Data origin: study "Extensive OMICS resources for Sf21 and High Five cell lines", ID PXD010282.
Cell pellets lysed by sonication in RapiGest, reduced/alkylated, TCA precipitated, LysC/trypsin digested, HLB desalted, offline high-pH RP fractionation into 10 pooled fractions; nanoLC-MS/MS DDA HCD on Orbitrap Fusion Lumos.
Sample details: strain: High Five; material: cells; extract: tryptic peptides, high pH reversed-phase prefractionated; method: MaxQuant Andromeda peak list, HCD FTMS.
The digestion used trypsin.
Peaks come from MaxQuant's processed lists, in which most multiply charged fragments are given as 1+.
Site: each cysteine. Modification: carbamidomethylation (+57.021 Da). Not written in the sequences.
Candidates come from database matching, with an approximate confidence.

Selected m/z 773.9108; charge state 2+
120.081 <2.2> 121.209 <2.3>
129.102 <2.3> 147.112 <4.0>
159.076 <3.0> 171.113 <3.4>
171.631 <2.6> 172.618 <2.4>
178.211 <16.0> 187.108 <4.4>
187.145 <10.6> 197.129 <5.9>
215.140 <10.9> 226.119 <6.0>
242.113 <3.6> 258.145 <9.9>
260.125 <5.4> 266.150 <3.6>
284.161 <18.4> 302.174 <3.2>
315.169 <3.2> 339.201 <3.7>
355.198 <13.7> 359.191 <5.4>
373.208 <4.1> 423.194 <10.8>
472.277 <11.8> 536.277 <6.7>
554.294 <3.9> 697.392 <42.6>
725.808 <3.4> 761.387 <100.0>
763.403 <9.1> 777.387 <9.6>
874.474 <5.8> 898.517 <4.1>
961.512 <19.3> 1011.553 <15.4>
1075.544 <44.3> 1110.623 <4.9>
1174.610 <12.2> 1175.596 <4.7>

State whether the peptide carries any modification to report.
Yes. Modification list: oxidation on M12.

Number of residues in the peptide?
14 residues.

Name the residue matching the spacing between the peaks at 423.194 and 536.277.
The gap comes to 113.083. The residue that fits is leucine or isoleucine (L/I), residue mass 113.084.

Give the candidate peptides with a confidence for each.
1. LTSAVNSLPQLM[+15.9949]EK	confident

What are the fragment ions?
y1: 147.11
y3: 423.19
y4: 536.28
y6: 761.39
y7: 874.47
y8: 961.51
y9: 1075.54
y10: 1174.61
b2: 215.14
b3: 302.17
b4: 373.21
b5: 472.28
b10: 1011.55
y1-H2O: 129.10
y2-H2O: 258.15
y3-CH4SO: 359.19
y6-CH4SO: 697.39
y10-CH4SO: 1110.62
b2-H2O: 197.13
b3-H2O: 284.16
b4-H2O: 355.20
a2: 187.15
SA internal: 159.08
AV internal: 171.11
PQ internal: 226.12
TSA-H2O internal: 242.11
TSA internal: 260.13
NSL internal: 315.17
LPQ internal: 339.20

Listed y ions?
y1, y3, y4, y6, y7, y8, y9 and y10.

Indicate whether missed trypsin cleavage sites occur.
No missed cleavages.